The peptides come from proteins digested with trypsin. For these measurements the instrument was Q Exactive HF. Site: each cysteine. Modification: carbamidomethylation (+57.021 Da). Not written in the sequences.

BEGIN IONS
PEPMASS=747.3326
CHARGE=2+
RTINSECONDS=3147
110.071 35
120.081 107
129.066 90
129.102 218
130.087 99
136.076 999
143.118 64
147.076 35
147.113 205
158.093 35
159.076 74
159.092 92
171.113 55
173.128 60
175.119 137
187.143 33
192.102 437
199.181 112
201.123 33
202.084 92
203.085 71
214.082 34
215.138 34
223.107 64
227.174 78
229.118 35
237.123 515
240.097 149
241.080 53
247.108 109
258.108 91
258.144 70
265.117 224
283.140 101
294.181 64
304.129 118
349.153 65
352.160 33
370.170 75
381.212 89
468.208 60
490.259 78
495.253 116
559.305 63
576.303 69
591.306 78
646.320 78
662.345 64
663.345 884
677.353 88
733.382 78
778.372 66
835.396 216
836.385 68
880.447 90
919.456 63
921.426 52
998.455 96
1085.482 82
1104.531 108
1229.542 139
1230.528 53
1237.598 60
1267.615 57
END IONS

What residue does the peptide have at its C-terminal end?
Lysine, written K.

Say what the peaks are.
147.113  y1
294.181  y2
381.212  y3
495.253  y4
663.345  y6
778.372  y7
835.396  y8
998.455  y9
1085.482  y10
1229.542  y12
265.117  b2
129.102  y1-18
130.087  y1-17
646.320  y6-17
247.108  b2-18
304.129  b3-18
237.123  a2
159.076  int. TG
283.140  int. PAN
370.170  int. PANS
120.081  imm F
136.076  imm Y

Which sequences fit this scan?
1. YTGSSYGDPANSFK	high, 99%

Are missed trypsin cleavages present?
None present.